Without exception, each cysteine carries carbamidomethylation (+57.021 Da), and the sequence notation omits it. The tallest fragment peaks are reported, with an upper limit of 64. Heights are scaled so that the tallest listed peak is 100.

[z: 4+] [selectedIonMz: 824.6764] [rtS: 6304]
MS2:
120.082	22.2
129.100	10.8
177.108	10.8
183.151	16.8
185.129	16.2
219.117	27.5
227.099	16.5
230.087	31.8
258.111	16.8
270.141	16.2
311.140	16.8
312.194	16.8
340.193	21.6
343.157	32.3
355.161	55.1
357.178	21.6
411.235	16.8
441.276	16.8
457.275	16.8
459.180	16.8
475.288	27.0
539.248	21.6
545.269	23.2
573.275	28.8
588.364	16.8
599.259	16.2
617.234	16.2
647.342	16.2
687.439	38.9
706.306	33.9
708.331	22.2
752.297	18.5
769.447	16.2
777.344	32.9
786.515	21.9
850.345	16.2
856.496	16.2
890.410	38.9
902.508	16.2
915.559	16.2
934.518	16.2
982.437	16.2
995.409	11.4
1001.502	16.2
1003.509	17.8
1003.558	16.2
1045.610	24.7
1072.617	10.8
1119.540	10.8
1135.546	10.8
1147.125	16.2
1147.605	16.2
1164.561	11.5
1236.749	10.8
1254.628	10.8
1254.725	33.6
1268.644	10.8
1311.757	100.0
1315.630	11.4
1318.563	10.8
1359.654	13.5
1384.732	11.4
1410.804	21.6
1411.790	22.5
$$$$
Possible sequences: {"AILGGEYDALPEQAFYM[Oxidation]VGPIEEVVLKAEK": "good"}
Elemental formula: C151H235N33O47S | Mass error: +0.9 ppm | Share of listed intensity explained: 35% | Bonds covered: 11 of 29 | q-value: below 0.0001 | Precursor neutral mass: 3294.676 Da | Stretches of unproven order: A1-I2, L3-A9, P11-M17, P20-E22, K27-K30
Peak labels: imm F 120.082, b2+ 185.129, internal PEQ 355.161, internal LGGE 357.178, y4-H2O+ 457.275, y4+ 475.288, y5+ 588.364, y6+ 687.439, y7+ 786.515, b9+ 890.410, y8+ 915.559, b10+ 1003.509, y11+ 1254.725, y12+ 1311.757, y13+ 1410.804

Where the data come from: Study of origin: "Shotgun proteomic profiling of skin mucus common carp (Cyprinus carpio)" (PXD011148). The sample material stems from Cyprinus carpio. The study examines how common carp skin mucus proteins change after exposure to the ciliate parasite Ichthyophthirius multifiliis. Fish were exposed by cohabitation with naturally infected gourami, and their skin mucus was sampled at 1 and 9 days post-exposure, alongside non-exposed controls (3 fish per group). Experimental condition: material: skin mucus; treatment: Ichthyophthirius multifiliis exposure by cohabitation; time: 1 day post-exposure; group: exposed 1 day. The protease used was trypsin. Instrument of acquisition: TripleTOF 5600.